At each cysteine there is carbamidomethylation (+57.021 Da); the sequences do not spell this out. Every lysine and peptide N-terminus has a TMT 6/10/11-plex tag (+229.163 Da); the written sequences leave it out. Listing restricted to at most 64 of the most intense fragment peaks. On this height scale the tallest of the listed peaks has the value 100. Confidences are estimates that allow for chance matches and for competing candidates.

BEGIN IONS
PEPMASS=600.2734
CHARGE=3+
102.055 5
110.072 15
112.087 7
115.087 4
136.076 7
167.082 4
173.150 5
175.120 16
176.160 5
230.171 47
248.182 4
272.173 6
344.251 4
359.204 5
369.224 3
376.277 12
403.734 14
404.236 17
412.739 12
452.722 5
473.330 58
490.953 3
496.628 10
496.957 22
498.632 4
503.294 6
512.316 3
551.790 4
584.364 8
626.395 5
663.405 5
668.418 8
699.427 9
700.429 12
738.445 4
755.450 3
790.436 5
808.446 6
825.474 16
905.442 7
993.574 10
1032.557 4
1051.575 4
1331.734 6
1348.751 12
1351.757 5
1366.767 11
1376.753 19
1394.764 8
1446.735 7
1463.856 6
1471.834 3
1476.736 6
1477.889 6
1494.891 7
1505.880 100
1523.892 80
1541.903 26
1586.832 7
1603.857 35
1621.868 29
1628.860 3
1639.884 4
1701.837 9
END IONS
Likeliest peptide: RGS(+79.97)RS(+79.97)S(+79.97)PEPK
Estimated probability: 80%
Other contenders: other (20%)
Fragment assignments: y1 376.277, y2 473.330, y4 699.427, y3-H2O 584.364, b3-H3PO4 512.316, b4-H3PO4 668.418, Imm-E 102.055, Imm-R-NH3 112.087, tag ion 230.171

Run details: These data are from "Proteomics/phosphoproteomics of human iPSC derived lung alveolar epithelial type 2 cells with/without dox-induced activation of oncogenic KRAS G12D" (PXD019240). Sample: Homo sapiens. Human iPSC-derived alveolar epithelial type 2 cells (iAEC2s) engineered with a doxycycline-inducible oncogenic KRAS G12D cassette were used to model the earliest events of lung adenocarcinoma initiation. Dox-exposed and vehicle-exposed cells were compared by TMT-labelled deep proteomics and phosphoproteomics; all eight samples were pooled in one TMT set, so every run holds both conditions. Conditions of this sample: strain: iPSC line with NKX2-1 GFP and SFTPC tdTomato reporters; material: iPSC-derived alveolar epithelial type 2 cells; genotype: doxycycline-inducible KRAS G12D in AAVS1; extract: phosphopeptide enrichment; tmt mix: doxycycline vs vehicle. Digestion: trypsin. Which instrument? Q Exactive HF-X. Fragments with a clear isotope pattern were recalculated as singly charged ions.